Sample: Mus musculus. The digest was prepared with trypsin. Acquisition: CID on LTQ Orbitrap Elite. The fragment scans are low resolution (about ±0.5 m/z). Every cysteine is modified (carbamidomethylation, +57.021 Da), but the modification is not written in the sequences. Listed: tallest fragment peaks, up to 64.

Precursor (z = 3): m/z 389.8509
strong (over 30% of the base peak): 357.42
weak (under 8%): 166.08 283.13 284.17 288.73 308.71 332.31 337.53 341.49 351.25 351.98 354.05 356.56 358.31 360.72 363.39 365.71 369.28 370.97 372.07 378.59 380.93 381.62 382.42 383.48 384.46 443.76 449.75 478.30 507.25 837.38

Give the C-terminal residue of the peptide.
Arginine, symbol R.

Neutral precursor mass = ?
(m/z − 1.00728) × 3 = 1166.531 Da.

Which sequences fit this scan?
{"RGS(ph)AGGVGDRR": "strong, 95%"}

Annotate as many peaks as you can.
m/z 166.08: y2(2+)
m/z 357.42: precursor-H3PO4(3+)
m/z 380.93: b3

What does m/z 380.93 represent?
Assignment for m/z 380.93: b3, i.e. the first 3 residues (RGS), charge 1+.